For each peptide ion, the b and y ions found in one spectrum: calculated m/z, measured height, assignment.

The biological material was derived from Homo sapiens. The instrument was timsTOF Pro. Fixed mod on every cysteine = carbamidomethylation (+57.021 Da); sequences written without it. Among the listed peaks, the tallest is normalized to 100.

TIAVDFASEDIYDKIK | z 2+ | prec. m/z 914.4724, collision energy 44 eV
```text
(215.139,26) b2
(260.197,10) y2
(286.176,100) b3
(385.245,22) b4
(388.292,27) y3
(500.271,36) b5
(503.319,18) y4
(647.340,17) b6
(666.382,30) y5
(718.377,15) b7
(779.466,11) y6
(805.409,3) b8
(894.493,26) y7
(934.452,4) b9
(1023.536,10) y8
(1049.479,7) b10
(1110.568,28) y9
(1162.563,5) b11
(1181.605,20) y10
(1325.626,2) b12
(1328.673,9) y11
(1440.653,1) b13
(1443.700,28) y12
(1542.769,4) y13
(1568.748,3) b14
(1613.806,3) y14
(1681.832,2) b15
```

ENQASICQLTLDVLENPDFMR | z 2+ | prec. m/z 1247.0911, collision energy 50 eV
```text
(568.255,49) y4
(643.305,28) b6
(665.308,55) y5
(779.350,100) y6
(803.335,98) b7
(908.393,94) y7
(1044.478,26) b9
(1472.705,77) b13
(1562.788,51) y13
```

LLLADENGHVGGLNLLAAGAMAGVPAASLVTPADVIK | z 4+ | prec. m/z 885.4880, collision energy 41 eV
```text
(227.175,91) b2
(260.197,37) y2
(321.695,51) y6++
(340.259,35) b3
(359.265,10) y3
(411.297,44) b4
(478.295,48) y9++
(526.324,59) b5
(545.329,23) y5
(641.374,89) y13++
(642.382,100) y6
(645.346,43) b13++
(655.366,13) b6
(690.909,49) y14++
(702.367,37) b14++
(743.430,48) y7
(758.910,78) b15++
(815.452,21) b16++
(842.498,45) y8
(850.970,53) b17++
(884.487,76) y19++
(914.999,53) b19++
(950.518,44) b20++
(955.582,51) y9
(1016.038,39) b21++
(1042.614,10) y10
(1051.557,23) b22++
(1062.558,25) b10
(1080.068,20) b23++
(1113.651,68) y11
(1129.602,24) b24++
(1281.741,11) y13
(1289.685,33) b13
```

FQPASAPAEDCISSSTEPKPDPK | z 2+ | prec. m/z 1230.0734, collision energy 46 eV
```text
(244.166,95) y2
(456.245,25) y4
(602.293,100) b6
(681.393,25) y6
(998.515,100) y9
(1172.579,52) y11
(1445.694,25) y13
```

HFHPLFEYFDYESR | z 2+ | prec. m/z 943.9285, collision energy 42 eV
```text
(285.135,92) b2
(422.194,78) b3
(519.246,61) b4
(554.257,100) y4
(632.330,71) b5
(779.399,24) b6
(908.441,10) b7
(979.416,9) y7
(1071.505,21) b8
(1108.458,40) y8
(1255.527,28) y9
(1368.611,9) y10
(1465.663,22) y11
(1602.722,20) y12
```

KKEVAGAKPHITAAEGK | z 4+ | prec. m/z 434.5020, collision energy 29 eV
```text
(204.134,45) y2
(257.197,48) b2
(333.177,71) y3
(386.240,49) b3
(404.214,30) y4
(455.279,60) b9++
(462.251,42) y9++
(475.251,65) y5
(523.809,71) b10++
(556.345,33) b5
(576.299,100) y6
(590.328,38) y12++
(613.367,21) b6
(666.393,8) b13++
(675.380,47) y14++
(684.404,26) b7
(689.383,11) y7
(826.442,41) y8
(923.495,74) y9
(1122.627,18) y11
```

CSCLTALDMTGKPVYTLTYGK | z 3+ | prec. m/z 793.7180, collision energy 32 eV
```text
(248.070,62) b2
(408.101,26) b3
(468.245,13) y4
(521.284,100) y9++
(613.843,78) y11++
(622.232,45) b5
(682.377,61) y6
(729.887,62) y13++
(787.400,58) y14++
(806.354,34) b7
(845.440,71) y7
(879.461,12) y16++
(921.380,14) b8
(929.985,12) y17++
(944.509,71) y8
(986.527,72) y18++
(1041.562,75) y9
(1052.421,41) b9
(1066.542,32) y19++
(1088.510,13) b19++
```

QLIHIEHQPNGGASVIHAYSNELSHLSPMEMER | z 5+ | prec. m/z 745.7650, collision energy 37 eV
```text
(435.202,56) y3
(565.260,67) y9++
(665.318,59) y11++
(695.285,27) y5
(729.839,100) y12++
(734.420,15) b6
(792.338,64) y6
(871.478,37) b7
(879.370,97) y7
(911.909,59) y15++
(992.454,41) y8
```

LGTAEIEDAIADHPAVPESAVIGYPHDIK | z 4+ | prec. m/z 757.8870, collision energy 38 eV
```text
(343.198,22) b4
(375.224,58) y3
(471.756,53) y8++
(472.240,42) b5
(512.283,52) y4
(585.324,26) b6
(600.325,43) y11++
(609.336,100) y5
(713.372,39) y13++
(752.868,52) b15++
(772.399,49) y6
(802.402,38) b16++
(829.394,21) b8
(829.420,18) y7
(846.951,65) y16++
(900.431,40) b9
(915.449,10) b18++
(915.481,73) y17++
(942.504,71) y8
(958.965,9) b19++
(1041.573,9) y9
(1084.552,76) b11
(1100.560,20) b22++
(1100.573,10) y21++
(1112.610,33) y10
(1158.087,19) y22++
(1222.608,44) y23++
(1425.737,12) y13
```

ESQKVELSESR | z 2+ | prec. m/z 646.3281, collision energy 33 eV
```text
(391.194,25) y3
(572.304,62) b5
(591.310,100) y5
(720.352,12) y6
(819.421,24) y7
(947.516,53) y8
(1030.505,30) b9
```